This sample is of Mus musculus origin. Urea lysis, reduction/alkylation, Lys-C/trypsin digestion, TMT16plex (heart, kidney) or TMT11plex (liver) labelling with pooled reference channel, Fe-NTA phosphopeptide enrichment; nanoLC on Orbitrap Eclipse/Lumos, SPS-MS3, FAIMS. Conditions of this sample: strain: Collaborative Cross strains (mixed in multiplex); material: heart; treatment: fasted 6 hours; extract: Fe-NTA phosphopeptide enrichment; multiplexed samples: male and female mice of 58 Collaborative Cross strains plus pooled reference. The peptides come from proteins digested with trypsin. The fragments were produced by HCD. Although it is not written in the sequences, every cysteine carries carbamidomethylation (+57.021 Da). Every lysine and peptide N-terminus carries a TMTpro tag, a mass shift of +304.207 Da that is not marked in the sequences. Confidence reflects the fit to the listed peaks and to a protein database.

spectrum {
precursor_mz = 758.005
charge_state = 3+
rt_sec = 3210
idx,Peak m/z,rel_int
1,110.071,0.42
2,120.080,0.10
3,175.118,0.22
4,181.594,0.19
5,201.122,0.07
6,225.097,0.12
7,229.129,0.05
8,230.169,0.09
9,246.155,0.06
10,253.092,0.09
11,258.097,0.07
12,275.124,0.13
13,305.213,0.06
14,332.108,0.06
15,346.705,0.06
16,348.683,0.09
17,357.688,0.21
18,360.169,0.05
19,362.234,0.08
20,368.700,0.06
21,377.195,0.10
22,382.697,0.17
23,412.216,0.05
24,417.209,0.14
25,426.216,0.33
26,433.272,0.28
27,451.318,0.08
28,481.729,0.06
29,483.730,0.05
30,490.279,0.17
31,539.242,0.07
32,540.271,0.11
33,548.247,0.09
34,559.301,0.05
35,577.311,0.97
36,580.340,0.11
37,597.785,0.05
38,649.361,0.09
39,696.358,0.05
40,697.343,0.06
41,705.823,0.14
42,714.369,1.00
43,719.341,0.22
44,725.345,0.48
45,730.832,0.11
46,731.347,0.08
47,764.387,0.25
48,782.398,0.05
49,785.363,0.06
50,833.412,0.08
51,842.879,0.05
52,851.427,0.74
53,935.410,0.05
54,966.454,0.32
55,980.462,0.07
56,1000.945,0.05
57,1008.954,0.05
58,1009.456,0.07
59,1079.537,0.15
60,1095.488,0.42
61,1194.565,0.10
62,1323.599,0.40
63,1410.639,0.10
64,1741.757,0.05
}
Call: GAFS[Phospho]DSEDIDHHSLMAR (secure, 99%)
PTMs: phosphorylation on S4; Calculated mass: 2270.9952 Da; Cleavages seen: 15 of 16; Protein match: Isoform 3 of Titin (Ttn, A2ASS6-3); Order not fixed by the main ion series: S4-D5
Assigned peaks:
- 175.118: y1
- 246.155: y2
- 377.195: y3
- 490.279: y4
- 577.311: y5
- 714.369: y6
- 357.688: y6++
- 851.427: y7
- 426.216: y7++
- 966.454: y8
- 483.730: y8++
- 1079.537: y9
- 540.271: y9++
- 1194.565: y10
- 597.785: y10++
- 1323.599: y11
- 1410.639: y12
- 705.823: y12++
- 362.234: b1
- 433.272: b2
- 580.340: b3
- 229.129: y2-NH3
- 360.169: y3-NH3
- 559.301: y5-H2O
- 696.358: y6-H2O
- 697.343: y6-NH3
- 348.683: y6-H2O++
- 833.412: y7-H2O
- 417.209: y7-H2O++
- 1741.757: y15-H3PO4
- 649.361: b4-H3PO4
- 764.387: b5-H3PO4
- 980.462: b7-H3PO4
- 1095.488: b8-H3PO4
- 730.832: b11-H3PO4++
- 842.879: b13-H3PO4++
- 725.345: parent-H3PO4+++
- 201.122: int. SL
- 225.097: int. HS
- 253.092: int. DH
- 275.124: int. HH
- 332.108: int. DSE
- 110.071: imm H
- 120.080: imm F
- 305.213: intact tag